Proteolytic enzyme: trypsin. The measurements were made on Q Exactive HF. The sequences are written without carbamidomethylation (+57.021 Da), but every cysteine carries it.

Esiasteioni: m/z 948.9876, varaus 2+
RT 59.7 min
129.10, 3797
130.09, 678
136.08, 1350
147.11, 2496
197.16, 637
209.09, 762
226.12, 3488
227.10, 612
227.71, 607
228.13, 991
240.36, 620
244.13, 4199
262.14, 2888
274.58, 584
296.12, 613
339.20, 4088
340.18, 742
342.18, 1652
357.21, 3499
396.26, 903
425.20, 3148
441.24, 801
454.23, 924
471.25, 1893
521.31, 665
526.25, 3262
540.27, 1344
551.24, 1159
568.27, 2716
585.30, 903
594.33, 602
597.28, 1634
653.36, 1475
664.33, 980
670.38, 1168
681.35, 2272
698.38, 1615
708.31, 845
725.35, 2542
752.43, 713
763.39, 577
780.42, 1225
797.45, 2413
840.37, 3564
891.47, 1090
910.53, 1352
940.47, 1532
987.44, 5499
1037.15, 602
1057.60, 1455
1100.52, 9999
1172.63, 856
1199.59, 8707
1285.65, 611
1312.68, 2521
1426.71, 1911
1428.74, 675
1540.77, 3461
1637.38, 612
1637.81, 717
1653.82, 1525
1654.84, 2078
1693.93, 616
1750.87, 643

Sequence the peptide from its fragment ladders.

The neutral mass is 1895.961 Da for the 2+ precursor at m/z 948.9876.

We read the y series from the C-terminus, starting from water plus a proton (19.018):
y1 147.11: +128.09 = K
y2 262.14: +115.03 = D
y3 425.20: +163.06 = Y
y4 526.25: +101.05 = T
y5 597.28: +71.03 = A
y6 725.35: +128.07 = Q
y7 840.37: +115.02 = D
y8 987.44: +147.07 = F
y9 1100.52: +113.08 = L/I
y10 1199.59: +99.07 = V
y11 1312.68: +113.09 = L/I
y12 1426.71: +114.03 = N
y13 1540.77: +114.06 = N
Whole peptide (MH+) minus the last y ion: 356.20 = an open gap

b series (read from the N-terminus; start 1.007, a proton):
b2 244.13: +243.12 = maybe D + K, or R + S; order not shown
b3 357.21: +113.08 = L/I
b4 471.25: +114.04 = N
b5 585.30: +114.05 = N
b6 698.38: +113.08 = L/I
b7 797.45: +99.07 = V
b8 910.53: +113.08 = L/I
b9 1057.60: +147.07 = F
b10 1172.63: +115.03 = D
b? 1750.87: +578.24 = an open gap
From the end of the b ladder to the whole peptide (MH+, less water): 128.09 = K

That gives <243.12>LNNLVLFDQATYDK; these steps do not settle the rest. L is written for L/I.

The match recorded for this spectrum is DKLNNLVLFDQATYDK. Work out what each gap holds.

DK accounts for the 243.12 gap (calc. 243.122).
Whole peptide: calculated 1895.963 Da, measured 1895.961.

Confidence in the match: 99%
Peak identities: y9+ = 1100.52 | y10+ = 1199.59 | y8+ = 987.44 | b2+ = 244.13 | b3-H2O+ = 339.20 | y1-H2O+ = 129.10 | y7+ = 840.37 | b3+ = 357.21 | b2-H2O+ = 226.12 | y13+ = 1540.77 | y4+ = 526.25 | y3+ = 425.20 | y2+ = 262.14 | b5-NH3+ = 568.27 | y6+ = 725.35 | y11+ = 1312.68 | y1+ = 147.11 | b7+ = 797.45 | b6-NH3+ = 681.35 | y12+ = 1426.71 | b4+ = 471.25 | internal LNN = 342.18 | y5+ = 597.28 | b6+ = 698.38 | precursor-NH3++ = 940.47 | b9+ = 1057.60 | b8+ = 910.53 | imm(Y) = 136.08 | b7-NH3+ = 780.42 | a6+ = 670.38 | y15++ = 891.47 | internal LN = 228.13 | b4-NH3+ = 454.23 | b5+ = 585.30 | b10+ = 1172.63 | y6-NH3+ = 708.31 | internal NNLV = 441.24 | b3-NH3+ = 340.18 | y1-NH3+ = 130.09 | b15+ = 1750.87 | b2-NH3+ = 227.10